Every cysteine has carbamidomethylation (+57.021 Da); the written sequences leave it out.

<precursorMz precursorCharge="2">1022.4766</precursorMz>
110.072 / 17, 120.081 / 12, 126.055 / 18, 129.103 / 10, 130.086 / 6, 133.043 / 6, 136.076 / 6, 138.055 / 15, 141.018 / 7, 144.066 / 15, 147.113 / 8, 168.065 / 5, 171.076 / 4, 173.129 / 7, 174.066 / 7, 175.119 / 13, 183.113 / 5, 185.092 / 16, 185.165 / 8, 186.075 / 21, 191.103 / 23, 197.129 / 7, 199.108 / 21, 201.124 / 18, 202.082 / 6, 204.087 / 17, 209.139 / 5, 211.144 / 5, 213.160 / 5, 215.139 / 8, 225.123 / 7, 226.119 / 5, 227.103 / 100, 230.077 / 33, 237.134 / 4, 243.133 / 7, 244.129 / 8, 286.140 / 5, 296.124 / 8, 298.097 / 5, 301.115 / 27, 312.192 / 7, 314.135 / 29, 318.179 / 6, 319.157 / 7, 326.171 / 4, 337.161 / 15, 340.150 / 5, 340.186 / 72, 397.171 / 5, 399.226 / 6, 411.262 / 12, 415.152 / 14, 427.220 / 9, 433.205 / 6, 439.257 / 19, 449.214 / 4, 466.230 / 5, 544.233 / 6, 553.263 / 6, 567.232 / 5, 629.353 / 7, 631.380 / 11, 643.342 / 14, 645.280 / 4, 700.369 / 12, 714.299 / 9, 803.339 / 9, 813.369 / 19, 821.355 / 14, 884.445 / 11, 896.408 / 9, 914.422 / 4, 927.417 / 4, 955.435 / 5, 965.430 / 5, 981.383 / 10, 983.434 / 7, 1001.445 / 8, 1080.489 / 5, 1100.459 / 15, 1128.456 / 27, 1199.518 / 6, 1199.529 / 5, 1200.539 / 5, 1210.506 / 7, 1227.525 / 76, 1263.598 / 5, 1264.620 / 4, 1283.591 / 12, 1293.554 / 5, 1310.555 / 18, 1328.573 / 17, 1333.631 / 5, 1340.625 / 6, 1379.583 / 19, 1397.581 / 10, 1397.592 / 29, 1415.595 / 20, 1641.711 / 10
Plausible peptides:
#1 NDANPATHCFVTSPELVTA | confident, 99%
Molecular formula: C87H134N24O31S
Precursor mass error: +0.9 ppm
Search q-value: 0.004
Order taken from the database: N1-D2, P5-H8, P14-E15, L16-V17, T18-A19
Assigned peaks: imm H 110.07, imm F 120.08, imm C(cam) 133.04, y2 191.10, a2 202.08, b2 230.08, TSP internal 286.14, SPE-H2O internal 296.12, b3 301.12, SPE internal 314.14, PEL internal 340.19, b4 415.15, SPEL internal 427.22, PELV internal 439.26, HCFV internal 544.23, PATHC internal 567.23, y6 629.35, PATHCF internal 714.30, b8-H2O 803.34, b8 821.36, b17 2+ 927.42, b9 981.38, a10 1100.46, b10 1128.46, a11 1199.53, a11 13C 1200.54, b11-NH3 1210.51, b11 1227.53, b12-H2O 1310.56, b12 1328.57, b13-H2O 1397.59, b13 1415.60, b15 1641.71

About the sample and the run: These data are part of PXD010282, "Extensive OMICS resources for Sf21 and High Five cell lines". Species listed for the study: Spodoptera frugiperda and Trichoplusia ni. Sample details: strain: Sf21; material: cells; extract: tryptic peptides, high pH reversed-phase prefractionated; method: MaxQuant Andromeda peak list, HCD FTMS. Digestion was done with trypsin. Note that fragments of known charge are reported as if singly charged.